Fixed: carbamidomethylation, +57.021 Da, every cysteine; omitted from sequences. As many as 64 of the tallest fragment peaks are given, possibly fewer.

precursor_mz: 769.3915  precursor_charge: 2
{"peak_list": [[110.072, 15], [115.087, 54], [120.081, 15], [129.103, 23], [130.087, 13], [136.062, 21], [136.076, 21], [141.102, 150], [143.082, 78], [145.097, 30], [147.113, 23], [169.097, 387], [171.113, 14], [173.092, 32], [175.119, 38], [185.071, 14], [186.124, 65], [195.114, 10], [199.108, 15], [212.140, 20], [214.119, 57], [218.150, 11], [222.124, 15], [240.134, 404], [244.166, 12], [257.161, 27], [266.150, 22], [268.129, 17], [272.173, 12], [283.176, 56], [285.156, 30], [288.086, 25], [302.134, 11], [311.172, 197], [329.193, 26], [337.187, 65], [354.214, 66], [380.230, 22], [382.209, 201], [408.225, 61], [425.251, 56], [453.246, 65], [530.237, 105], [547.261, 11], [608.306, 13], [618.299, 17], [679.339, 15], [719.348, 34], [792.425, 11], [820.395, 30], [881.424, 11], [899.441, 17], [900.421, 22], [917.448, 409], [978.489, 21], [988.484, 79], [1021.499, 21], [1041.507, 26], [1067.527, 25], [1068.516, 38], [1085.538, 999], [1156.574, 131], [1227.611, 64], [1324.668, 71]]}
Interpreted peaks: 115.087 is a2; 141.102 is int AP-CO; 143.082 is b2; 145.097 is int TA-CO; 169.097 is int AP; 171.113 is int PT-CO; 173.092 is int TA; 175.119 is y1; 186.124 is a3; 199.108 is int PT; 214.119 is b3; 240.134 is int AAP; 266.150 is int PAP; 272.173 is y2; 283.176 is a4; 311.172 is b4; 329.193 is y3; 337.187 is int PAAP; 354.214 is a5; 382.209 is b5; 408.225 is int PAAPA; 425.251 is a6; 453.246 is b6; 530.237 is y4-NH3; 547.261 is y4; 618.299 is y5; 719.348 is y6; 820.395 is y7; 899.441 is y8-H2O; 900.421 is y8-NH3; 917.448 is y8; 988.484 is y9; 1067.527 is y10-H2O; 1068.516 is y10-NH3; 1085.538 is y10; 1156.574 is y11; 1227.611 is y12; 1324.668 is y13
Possible sequences:
1. AAAPAAPAPTTAW(diox)GPR, high
Mods: dioxidation on W13
Formula: C68H104N20O21
Precursor error: -0.0 ppm
Backbone bonds with an ion: 14 of 15
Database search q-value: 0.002
Precursor neutral mass: 1536.768 Da
Stretches of unproven order: none

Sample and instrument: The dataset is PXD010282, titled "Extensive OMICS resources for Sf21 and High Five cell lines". Species listed for the study: Spodoptera frugiperda and Trichoplusia ni. Experimental condition: strain: Sf21; material: cells; extract: tryptic peptides, high pH reversed-phase prefractionated; method: MaxQuant Andromeda peak list, HCD FTMS. The digestion used trypsin. The software merged each recognised isotope cluster into one peak at charge 1.